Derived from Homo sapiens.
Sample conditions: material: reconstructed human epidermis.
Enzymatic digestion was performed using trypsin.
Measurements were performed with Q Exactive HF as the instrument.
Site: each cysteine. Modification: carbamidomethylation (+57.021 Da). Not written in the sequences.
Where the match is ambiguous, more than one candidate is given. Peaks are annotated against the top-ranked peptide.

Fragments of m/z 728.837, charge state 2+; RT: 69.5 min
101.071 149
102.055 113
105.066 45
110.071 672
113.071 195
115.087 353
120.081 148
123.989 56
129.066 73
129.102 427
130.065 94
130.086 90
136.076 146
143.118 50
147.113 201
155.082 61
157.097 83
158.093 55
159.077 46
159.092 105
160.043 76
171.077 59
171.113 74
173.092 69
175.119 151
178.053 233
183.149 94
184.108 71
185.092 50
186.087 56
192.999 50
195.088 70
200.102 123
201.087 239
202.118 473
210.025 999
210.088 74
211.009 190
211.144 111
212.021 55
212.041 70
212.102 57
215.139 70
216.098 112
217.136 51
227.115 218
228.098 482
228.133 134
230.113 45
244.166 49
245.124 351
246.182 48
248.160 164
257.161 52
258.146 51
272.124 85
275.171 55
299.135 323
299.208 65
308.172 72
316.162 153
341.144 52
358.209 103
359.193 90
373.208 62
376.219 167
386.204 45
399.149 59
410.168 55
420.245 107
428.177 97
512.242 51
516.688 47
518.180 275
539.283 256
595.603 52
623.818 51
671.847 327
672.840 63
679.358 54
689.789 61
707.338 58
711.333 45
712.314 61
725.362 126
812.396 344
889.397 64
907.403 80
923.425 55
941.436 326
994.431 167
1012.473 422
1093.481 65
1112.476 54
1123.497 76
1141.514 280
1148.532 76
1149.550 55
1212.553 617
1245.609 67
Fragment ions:
* 147.11 = y1 +K
* 248.16 = y2 +T
* 376.22 = y3 +Q
* 539.28 = y4 +Y
* 725.36 = y5 +W
* 812.40 = y6 +S
* 941.44 = y7 +E
* 1012.47 = y8 +A
* 1141.51 = y9 +E
* 1212.55 = y10 +A
* 245.12 = b2 +SR(cit)
* 316.16 = b3 +A
* 129.10 = y1-H2O
* 130.09 = y1-NH3
* 358.21 = y3-H2O
* 359.19 = y3-NH3
* 923.43 = y7-H2O
* 1123.50 = y9-H2O
* 227.12 = b2-H2O
* 228.10 = b2-NH3
* 299.14 = b3-NH3
* 428.18 = b4-NH3
* 272.12 = int(AEA)
* 101.07 = imm(Q)
* 102.06 = imm(E)
* 136.08 = imm(Y)
* 159.09 = imm(W)
ID: SR(cit)AEAESWYQTK
Match probability: 90%
Next best: none found
PTMs: citrullination on R2 | Molecular formula: C63H93N17O23 | Monoisotopic mass: 1455.6630 Da | Bonds covered: 10 of 11 | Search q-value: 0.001 | Neutral mass: 1455.659 Da | Order not shown by the fragments: S1-R2